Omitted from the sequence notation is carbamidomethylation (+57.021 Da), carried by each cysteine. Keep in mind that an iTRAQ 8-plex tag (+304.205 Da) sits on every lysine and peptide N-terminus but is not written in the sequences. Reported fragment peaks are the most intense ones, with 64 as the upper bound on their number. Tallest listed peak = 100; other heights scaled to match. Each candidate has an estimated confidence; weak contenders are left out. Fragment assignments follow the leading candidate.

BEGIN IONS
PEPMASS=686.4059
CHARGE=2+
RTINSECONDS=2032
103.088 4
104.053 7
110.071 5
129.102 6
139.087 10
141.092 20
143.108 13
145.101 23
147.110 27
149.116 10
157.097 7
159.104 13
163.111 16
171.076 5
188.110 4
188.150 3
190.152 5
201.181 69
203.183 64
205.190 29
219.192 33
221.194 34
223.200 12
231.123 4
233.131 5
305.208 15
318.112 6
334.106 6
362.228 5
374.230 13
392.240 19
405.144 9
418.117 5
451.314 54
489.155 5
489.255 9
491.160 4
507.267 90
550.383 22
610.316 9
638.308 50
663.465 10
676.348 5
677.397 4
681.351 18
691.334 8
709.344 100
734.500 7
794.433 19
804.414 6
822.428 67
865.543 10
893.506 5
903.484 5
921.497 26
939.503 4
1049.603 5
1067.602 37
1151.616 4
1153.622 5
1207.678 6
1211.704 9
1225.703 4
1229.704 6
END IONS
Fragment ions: imm M at 104.053; whole tag at 305.208; int DMA at 318.112; b1 at 392.240; y1 at 451.314; b2-H2O at 489.255; b2 at 507.267; y2 at 550.383; a3 at 610.316; b3 at 638.308; y3 at 663.465; precursor-H2O^2 at 677.397; a4 at 681.351; b4-H2O at 691.334; b4 at 709.344; y4 at 734.500; a5 at 794.433; b5-H2O at 804.414; b5 at 822.428; y5 at 865.543; a6 at 893.506; b6-H2O at 903.484; b6 at 921.497
Call: SDMALVK (99%)
Calculated monoisotopic mass: 1370.8053 Da
Matched intensity: 51%
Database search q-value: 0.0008
Stretches of unproven order: none

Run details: The sample analysed here came from Capra hircus. Proteolytic enzyme: trypsin. The measurements were made on Q Exactive HF.